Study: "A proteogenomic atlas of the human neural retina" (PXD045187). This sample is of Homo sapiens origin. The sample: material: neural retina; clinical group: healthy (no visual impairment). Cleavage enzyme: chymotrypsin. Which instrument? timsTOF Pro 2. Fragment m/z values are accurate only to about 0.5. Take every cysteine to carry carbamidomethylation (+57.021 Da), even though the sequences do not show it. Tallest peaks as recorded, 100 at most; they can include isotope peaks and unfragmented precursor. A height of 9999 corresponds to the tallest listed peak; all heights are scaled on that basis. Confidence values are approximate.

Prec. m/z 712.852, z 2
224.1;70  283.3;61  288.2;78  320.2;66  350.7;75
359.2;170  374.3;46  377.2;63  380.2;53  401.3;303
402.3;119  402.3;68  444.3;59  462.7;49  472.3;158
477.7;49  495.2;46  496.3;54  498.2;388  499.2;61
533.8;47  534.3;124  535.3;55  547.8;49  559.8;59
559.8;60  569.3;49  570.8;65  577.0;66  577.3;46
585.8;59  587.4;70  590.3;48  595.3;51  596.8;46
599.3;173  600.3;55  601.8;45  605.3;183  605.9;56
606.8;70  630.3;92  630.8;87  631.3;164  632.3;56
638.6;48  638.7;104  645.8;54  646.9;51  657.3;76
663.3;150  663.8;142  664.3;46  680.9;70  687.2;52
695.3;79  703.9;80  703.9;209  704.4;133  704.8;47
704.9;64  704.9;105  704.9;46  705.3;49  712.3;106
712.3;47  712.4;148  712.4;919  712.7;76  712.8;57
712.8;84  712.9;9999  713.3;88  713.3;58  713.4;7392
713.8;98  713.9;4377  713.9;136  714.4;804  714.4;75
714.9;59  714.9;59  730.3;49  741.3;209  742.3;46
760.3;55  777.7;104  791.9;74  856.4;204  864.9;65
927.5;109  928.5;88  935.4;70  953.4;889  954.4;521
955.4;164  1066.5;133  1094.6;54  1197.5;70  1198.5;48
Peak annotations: y7 = 953.4, y7 isotope = 954.4, y3 = 498.2, p-18^2 = 703.9, y5 = 741.3, y6 = 856.4, y9^2 = 599.3, b3 = 359.2, b4 = 472.3, y10^2 = 663.3, y8 = 1066.5, b8 = 927.5, y7-18 = 935.4, y9 = 1197.5, y2-18 = 320.2, y3 isotope = 499.2, a4 = 444.3, y4-18 = 595.3, b5 = 569.3, y9 isotope = 1198.5, y8^2 = 533.8, y5 isotope = 742.3
Best match: VKMLPDKDCRY (prob. 99%)
PTMs: only the fixed ones
Formula: C61H101N17O18S2
Theoretical neutral mass: 1423.6952 Da
Matched intensity: 12%
Bond coverage: 7 of 10
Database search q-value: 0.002
Organism: Homo sapiens
Observed mass: 1423.689 Da
Residues whose order the peaks leave open: K7-D8, C9-Y11